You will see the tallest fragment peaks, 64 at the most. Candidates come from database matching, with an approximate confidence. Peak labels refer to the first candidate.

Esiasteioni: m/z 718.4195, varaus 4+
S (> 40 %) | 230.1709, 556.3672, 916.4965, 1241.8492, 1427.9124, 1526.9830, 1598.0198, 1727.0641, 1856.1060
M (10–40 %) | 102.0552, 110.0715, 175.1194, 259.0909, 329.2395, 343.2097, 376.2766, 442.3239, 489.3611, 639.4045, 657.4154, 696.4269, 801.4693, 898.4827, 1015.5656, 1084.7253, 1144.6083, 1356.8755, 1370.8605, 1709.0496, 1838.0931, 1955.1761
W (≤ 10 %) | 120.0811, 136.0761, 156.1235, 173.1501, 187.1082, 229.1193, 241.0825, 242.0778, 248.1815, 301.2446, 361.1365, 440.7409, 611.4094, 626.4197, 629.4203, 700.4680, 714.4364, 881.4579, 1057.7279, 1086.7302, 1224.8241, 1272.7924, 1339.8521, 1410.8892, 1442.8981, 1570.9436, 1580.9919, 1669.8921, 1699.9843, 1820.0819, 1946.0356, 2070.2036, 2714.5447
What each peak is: b7 916.4965; y7 1241.8492; y11 1598.0198; y13 1856.1060; y12 1727.0641; y9 1427.9124; y10 1526.9830; b3 556.3672; tag ion 230.1709; b2 442.3239; b1 329.2395; b4-H2O 639.4045; b4 657.4154; y8 1356.8755; b7-H2O 898.4827; b5-H2O 696.4269; y13-H2O 1838.0931; b8 1015.5656; y12-H2O 1709.0496; b6 801.4693; y1 175.1194; imm E 102.0552; y14 1955.1761; b9 1144.6083; internal-EE 259.0909; y3 343.2097; a1 301.2446; a4 629.4203; y7-NH3 1224.8241; internal-VE 229.1193; y5 1057.7279; b5 714.4364; internal-TGSD 361.1365; y4 700.4680; y9-NH3 1410.8892; y15 2070.2036; y11-NH3 1580.9919; y8-NH3 1339.8521; internal-EE-H2O 241.0825
Best candidate: [TMT6plex]-VLNTGSDVEEAVADALK[TMT6plex]K[TMT6plex]PAR
Est. probability: 0.99
Other contenders: none
Mods: a TMT 6/10/11-plex tag on the N-terminus, a TMT 6/10/11-plex tag on K17 and a TMT 6/10/11-plex tag on K18
Mass error: +0.3 ppm
Taxon: Homo sapiens
Residues the ladder does not order: A15-L16, P19-A20

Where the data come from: Organism(s): Homo sapiens. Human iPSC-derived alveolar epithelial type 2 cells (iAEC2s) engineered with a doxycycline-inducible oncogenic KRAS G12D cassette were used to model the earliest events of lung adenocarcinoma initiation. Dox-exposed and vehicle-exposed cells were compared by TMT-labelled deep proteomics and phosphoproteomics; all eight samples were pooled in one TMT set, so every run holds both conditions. Experimental condition: strain: iPSC line with NKX2-1 GFP and SFTPC tdTomato reporters; material: iPSC-derived alveolar epithelial type 2 cells; genotype: doxycycline-inducible KRAS G12D in AAVS1; extract: whole proteome; tmt mix: doxycycline vs vehicle. The digestion used trypsin. Run on Q Exactive HF-X. Fragment m/z values are singly charged equivalents where a charge could be assigned, and as recorded otherwise.